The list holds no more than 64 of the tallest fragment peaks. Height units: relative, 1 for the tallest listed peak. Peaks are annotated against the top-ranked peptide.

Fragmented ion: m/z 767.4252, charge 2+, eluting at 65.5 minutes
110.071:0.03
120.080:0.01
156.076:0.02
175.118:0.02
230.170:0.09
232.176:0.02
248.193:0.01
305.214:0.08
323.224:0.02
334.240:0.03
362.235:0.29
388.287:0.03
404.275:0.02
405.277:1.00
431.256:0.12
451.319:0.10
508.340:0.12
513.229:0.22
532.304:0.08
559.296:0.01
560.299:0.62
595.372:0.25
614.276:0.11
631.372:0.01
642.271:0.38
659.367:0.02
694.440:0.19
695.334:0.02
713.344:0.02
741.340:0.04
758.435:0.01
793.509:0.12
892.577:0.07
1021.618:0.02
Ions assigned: 451.319 y1 | 508.340 y2 | 595.372 y3 | 694.440 y4 | 793.509 y5 | 892.577 y6 | 1021.618 y7 | 362.235 b1 | 513.229 b2 | 642.271 b3 | 741.340 b4 | 334.240 a1 | 614.276 a3 | 713.344 a4 | 305.214 whole tag
Call: [TMTpro]-GC[Trioxidation]EVVVSGK[TMTpro] 90%
Modified residues: a TMTpro tag on the N-terminus, trioxidation on C2 and a TMTpro tag on K9 | Calculated monoisotopic mass: 1532.8365 Da | Explained intensity: 49% | Bond coverage: 8 of 8 | Protein's organism: Mus musculus | Precursor neutral mass: 1532.836 Da

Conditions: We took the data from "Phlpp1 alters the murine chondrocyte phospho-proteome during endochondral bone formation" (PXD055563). Biological source: Mus musculus. The sample: material: chondrocytes; extract: total protein (unenriched); fraction: 10. Peptides were generated by digestion with trypsin. Spectrometer: Orbitrap Fusion Lumos.